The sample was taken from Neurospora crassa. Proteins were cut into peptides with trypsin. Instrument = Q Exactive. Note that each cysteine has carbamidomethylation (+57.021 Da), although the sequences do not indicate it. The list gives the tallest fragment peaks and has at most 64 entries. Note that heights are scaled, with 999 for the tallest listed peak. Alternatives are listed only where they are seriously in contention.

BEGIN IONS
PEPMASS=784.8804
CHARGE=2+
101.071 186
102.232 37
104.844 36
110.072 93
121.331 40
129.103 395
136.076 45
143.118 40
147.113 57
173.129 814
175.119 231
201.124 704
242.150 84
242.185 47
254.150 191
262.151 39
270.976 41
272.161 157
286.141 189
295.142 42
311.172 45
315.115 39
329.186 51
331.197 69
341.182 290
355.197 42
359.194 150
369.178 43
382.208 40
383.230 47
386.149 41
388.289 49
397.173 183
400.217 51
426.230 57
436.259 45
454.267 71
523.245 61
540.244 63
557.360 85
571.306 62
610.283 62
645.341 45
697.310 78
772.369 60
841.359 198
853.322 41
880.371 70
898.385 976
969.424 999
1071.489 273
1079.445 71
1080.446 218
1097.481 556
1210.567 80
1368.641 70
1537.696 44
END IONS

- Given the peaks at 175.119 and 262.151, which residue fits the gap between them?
  The difference is 87.032, which corresponds to serine (S), residue mass 87.032.

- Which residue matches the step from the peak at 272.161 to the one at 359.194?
  gap=87.033; residue=serine (S); residue mass=87.032

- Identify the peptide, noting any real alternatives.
  TVASLQAGGSSSSSSSR
Chance of being right: 99%

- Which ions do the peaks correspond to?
  y11 = 969.424, y10 = 898.385, a2 = 173.129, b2 = 201.124, y12 = 1097.481, b4-H2O = 341.182, y1 = 175.119, y12-NH3 = 1080.446, y9 = 841.359, b3-H2O = 254.150, imm. Q = 101.071, b3 = 272.161, b4 = 359.194, internal-LQ = 242.150, y13 = 1210.567, y7 = 697.310, b5-H2O = 454.267, y15 = 1368.641, y10-H2O = 880.371, a4 = 331.197, y12-H2O 2+ = 540.244, y6 = 610.283, y5 = 523.245, internal-ASLQ = 400.217, y2 = 262.151

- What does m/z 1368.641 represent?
  The ion at m/z 1368.641 is y15, corresponding to the last 15 residues (ASLQAGGSSSSSSSR), charge 1+.